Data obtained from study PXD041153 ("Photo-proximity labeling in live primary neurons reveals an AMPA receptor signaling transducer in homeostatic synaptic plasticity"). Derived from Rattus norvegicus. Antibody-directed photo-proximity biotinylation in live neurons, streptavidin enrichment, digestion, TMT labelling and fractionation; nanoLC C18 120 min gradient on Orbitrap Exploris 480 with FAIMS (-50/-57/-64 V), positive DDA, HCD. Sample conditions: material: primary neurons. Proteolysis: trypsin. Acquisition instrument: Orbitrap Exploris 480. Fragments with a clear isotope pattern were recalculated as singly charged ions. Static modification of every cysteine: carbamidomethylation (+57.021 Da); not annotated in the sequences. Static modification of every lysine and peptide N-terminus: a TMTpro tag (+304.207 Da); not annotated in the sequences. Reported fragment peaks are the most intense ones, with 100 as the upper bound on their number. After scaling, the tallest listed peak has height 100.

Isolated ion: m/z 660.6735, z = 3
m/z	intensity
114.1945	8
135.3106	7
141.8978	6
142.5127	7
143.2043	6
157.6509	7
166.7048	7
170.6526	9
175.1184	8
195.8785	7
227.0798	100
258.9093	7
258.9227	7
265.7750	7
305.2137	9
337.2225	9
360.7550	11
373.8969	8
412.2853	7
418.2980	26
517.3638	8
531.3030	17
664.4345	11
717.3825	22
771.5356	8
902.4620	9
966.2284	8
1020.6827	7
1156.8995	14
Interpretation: IVSDGNGMNAWVAWR (fairly high)
PTMs: only the fixed ones; Monoisotopic mass: 1979.0008 Da; Precursor mass error: -1.1 ppm; Explained intensity: 27%; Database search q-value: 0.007; Protein's organism: Gallus gallus; Measured neutral mass: 1978.999 Da; Residues the ladder does not order: S3-M8, N9-A10, V12-W14
Peak labels: 175.1184 (y1+), 305.2137 (tag ion), 418.2980 (b1+), 517.3638 (b2+), 531.3030 (y4+), 717.3825 (y5+), 902.4620 (y7+)